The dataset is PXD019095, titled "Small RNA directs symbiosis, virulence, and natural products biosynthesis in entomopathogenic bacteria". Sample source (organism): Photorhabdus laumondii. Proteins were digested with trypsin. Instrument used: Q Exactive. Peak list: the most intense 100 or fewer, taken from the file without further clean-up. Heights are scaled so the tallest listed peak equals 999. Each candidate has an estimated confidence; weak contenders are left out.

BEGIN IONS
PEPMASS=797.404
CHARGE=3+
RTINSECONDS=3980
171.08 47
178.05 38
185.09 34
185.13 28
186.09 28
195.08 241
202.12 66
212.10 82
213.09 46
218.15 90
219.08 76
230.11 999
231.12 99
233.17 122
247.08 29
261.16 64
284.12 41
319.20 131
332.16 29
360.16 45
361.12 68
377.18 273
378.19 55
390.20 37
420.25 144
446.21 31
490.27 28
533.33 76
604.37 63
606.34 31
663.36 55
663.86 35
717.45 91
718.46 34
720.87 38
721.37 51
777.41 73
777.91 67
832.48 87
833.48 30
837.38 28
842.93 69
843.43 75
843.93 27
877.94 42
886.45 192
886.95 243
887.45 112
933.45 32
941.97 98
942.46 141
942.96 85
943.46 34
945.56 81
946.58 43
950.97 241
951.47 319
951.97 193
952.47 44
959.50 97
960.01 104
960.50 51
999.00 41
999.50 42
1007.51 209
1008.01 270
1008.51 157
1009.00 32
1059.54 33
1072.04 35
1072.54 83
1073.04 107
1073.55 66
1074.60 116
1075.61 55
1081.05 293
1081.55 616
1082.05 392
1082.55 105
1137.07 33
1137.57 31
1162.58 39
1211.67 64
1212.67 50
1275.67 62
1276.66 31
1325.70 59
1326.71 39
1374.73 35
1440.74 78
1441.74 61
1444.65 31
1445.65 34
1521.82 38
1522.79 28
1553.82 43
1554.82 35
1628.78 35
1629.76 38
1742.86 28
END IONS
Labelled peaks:
m/z 218.15: y2 +AK
m/z 319.20: y3 +T
m/z 420.25: y4 +T
m/z 533.33: y5 +L
m/z 604.37: y6 +A
m/z 717.45: y7 +L
m/z 832.48: y8 +D
m/z 945.56: y9 +I
m/z 1074.60: y10 +E
m/z 1211.67: y11 +H
m/z 606.34: y11^2
m/z 1325.70: y12 +N
m/z 663.36: y12^2
m/z 1440.74: y13 +D
m/z 720.87: y13^2
m/z 1553.82: y14 +L
m/z 777.41: y14^2
m/z 842.93: y15^2 +M
m/z 886.45: y16^2 +S
m/z 950.97: y17^2 +E
m/z 1007.51: y18^2 +I
m/z 1081.05: y19^2 +F
m/z 230.11: b2 +TQ
m/z 377.18: b3 +F
m/z 490.27: b4 +I
m/z 837.38: b7 +ESM
m/z 1445.65: b12
m/z 877.94: y16-17^2
m/z 941.97: y17-18^2
m/z 942.46: y17-17^2
m/z 999.00: y18-17^2
m/z 1072.04: y19-18^2
m/z 1072.54: y19-17^2
m/z 212.10: b2-18
m/z 213.09: b2-17
m/z 360.16: b3-17
m/z 202.12: a2
m/z 185.13: int LA
m/z 219.08: int SM
m/z 233.17: int FI-28
m/z 261.16: int FI
m/z 332.16: int SML
m/z 390.20: int FIE
m/z 231.12: b2 iso1
m/z 378.19: b3 iso1
m/z 663.86: y12^2 iso1
m/z 718.46: y7 iso1
m/z 721.37: y13^2 iso1
m/z 777.91: y14^2 iso1
m/z 833.48: y8 iso1
m/z 843.43: y15^2 iso1
m/z 843.93: y15^2 iso2
m/z 886.95: y16^2 iso1
m/z 887.45: y16^2 iso2
m/z 942.96: y17-17^2 iso1
m/z 943.46: y17-17^2 iso2
m/z 946.58: y9 iso1
m/z 951.47: y17^2 iso1
m/z 951.97: y17^2 iso2
m/z 952.47: y17^2 iso3
m/z 999.50: y18-17^2 iso1
m/z 1008.01: y18^2 iso1
m/z 1008.51: y18^2 iso2
m/z 1073.04: y19-17^2 iso1
m/z 1073.55: y19-17^2 iso2
m/z 1075.61: y10 iso1
m/z 1081.55: y19^2 iso1
m/z 1082.05: y19^2 iso2
m/z 1082.55: y19^2 iso3
m/z 1212.67: y11 iso1
m/z 1326.71: y12 iso1
m/z 1441.74: y13 iso1
m/z 1554.82: y14 iso1
Ranking:
#1 TQFIESMLDNHEIDLALTTAK (confidence 99%)
Mods: none
Calculated mass: 2389.1835 Da
Bonds covered: 18 of 20
Order taken from the database: T1-Q2, A20-K21
Further peaks fit a co-eluting peptide: DMGGLPDALFVIDAEHEHIAIK [z=3] - b2 247.08, b4 361.12, y10 1162.58, y11 1275.67, y12 1374.73, y13 1521.82